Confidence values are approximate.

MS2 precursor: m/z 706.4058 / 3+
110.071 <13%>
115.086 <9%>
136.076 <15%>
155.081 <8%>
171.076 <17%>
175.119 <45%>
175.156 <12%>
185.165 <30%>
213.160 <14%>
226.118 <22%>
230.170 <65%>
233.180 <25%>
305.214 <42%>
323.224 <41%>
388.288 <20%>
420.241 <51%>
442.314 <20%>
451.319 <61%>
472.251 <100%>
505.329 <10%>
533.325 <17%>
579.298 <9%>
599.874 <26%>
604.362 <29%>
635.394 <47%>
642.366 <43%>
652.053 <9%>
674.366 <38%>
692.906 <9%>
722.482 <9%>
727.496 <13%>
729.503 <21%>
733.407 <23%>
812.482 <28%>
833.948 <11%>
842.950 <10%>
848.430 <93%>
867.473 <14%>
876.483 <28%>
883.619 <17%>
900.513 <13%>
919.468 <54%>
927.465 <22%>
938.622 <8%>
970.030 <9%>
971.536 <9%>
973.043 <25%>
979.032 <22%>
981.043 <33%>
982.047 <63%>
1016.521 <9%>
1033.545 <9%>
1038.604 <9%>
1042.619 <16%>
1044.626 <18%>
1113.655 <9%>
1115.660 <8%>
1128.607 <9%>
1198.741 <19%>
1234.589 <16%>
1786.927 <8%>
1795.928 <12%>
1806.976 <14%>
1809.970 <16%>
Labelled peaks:
451.319 y(1) +K[TMTpro]
883.619 y(2) +K[TMTpro]
442.314 y(2)^2+
1198.741 y(4) +PW[Dioxidation]
599.874 y(4)^2+
635.394 y(5)^2+ +A
692.906 y(6)^2+ +D
420.241 b(1) +[TMTpro]-D
533.325 b(2) +L
604.362 b(3) +A
733.407 b(4) +E
848.430 b(5) +D
919.468 b(6) +A
1016.521 b(7) +P
1234.589 b(8) +W[Dioxidation]
833.948 b(9)^2+ +K[TMTpro]
505.329 a(2)
305.214 intact tag
Putative IDs:
* [TMTpro]-DLAEDAPW[Dioxidation]K[TMTpro]K[TMTpro], 0.90
Explained intensity: 36% | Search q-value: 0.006 | Measured neutral mass: 2116.196 Da | Residues the ladder does not order: none

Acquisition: Sample organism: Homo sapiens. Cleaved with trypsin. Instrument: Orbitrap Exploris 480 (fragmentation by HCD).